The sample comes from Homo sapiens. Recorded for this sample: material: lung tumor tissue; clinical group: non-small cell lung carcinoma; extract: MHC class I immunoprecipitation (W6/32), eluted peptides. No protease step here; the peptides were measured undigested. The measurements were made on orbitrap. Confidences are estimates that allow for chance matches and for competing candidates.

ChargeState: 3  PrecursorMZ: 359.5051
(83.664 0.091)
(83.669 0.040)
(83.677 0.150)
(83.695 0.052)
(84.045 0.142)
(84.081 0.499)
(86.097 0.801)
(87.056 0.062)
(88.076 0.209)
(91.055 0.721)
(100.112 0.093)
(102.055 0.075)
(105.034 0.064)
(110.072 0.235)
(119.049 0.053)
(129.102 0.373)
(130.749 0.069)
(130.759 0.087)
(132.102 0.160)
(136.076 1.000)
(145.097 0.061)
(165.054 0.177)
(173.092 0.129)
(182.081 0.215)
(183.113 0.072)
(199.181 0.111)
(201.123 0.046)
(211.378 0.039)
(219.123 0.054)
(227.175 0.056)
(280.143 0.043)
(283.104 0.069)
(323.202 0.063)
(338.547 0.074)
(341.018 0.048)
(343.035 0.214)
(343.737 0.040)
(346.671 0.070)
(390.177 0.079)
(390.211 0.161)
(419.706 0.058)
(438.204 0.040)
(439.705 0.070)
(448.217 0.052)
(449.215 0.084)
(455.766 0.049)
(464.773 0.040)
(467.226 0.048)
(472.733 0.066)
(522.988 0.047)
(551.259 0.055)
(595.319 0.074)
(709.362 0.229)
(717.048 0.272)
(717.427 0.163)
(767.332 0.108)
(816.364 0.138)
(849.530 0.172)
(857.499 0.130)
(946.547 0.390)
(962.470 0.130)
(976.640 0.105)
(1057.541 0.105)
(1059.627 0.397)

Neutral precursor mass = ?
That works out to 1075.493 Da: (m/z − 1.00728) × 3.

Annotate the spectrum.
y1 = 182.081, b3 2+ = 173.092, b5 = 595.319, b6 = 709.362, b7 2+ = 419.706, b8 2+ = 448.217, b6-NH3 2+ = 346.671, b8-NH3 2+ = 439.705, int(TDLH) = 467.226, Imm-E-H2O = 84.045, Imm-K-NH3 = 84.081, Imm-L/I = 86.097, Imm-N = 87.056, Imm-E = 102.055, Imm-H = 110.072, Imm-Y = 136.076

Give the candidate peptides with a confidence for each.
{"KTDLHNEGY": "99%"}

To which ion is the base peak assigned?
At m/z 136.076 the ion is Imm-Y, which denotes the immonium ion of tyrosine.

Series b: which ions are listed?
b3, b5, b6, b7 and b8.

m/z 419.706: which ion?
mz=419.706; ion=b7 2+; description=the first 7 residues (KTDLHNE), charge 2+